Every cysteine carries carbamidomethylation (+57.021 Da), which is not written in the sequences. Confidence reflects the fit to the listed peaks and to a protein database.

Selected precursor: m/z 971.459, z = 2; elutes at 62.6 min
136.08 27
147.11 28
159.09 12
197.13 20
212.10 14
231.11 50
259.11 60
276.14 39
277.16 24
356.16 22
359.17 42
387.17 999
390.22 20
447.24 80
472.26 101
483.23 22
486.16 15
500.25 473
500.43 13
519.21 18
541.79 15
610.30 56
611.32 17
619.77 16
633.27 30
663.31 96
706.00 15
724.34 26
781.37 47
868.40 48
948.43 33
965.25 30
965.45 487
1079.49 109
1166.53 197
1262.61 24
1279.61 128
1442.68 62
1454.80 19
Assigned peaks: 136.08 is imm(Y), 147.11 is y1, 159.09 is imm(W), 212.10 is NP internal, 231.11 is a2, 259.11 is b2, 276.14 is FQ internal, 277.16 is LY internal, 356.16 is NPSG internal, 359.17 is a3, 387.17 is b3, 390.22 is y3, 447.24 is y4, 472.26 is a4, 483.23 is y9 2+, 500.25 is b4, 610.30 is y5, 663.31 is b5, 724.34 is y6, 781.37 is y7, 868.40 is y8, 948.43 is y9-NH3, 965.45 is y9, 1079.49 is y10, 1166.53 is y11, 1279.61 is y12, 1442.68 is y13
ID: [-17.0265]-QFQLYLSNPSGNYGGWK
Confidence: firm, 99%
Lower-ranked matches: none
Formula: C91H124N22O26
Calculated mass: 1940.9057 Da
Explained intensity: 93%
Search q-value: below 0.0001
Source protein: Proteasome subunit beta (FUG_LOCUS541811, A0A4U9EVF7)
Location: 151-167
Residues the ladder does not order: Q1-F2, G15-W16

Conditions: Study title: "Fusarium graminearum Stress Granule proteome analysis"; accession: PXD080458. The sample analysed here came from Fusarium graminearum. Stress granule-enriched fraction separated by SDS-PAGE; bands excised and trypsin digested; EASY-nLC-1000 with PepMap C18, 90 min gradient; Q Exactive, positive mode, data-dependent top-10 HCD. Peptides were produced with trypsin as the protease. MS instrument: Q Exactive.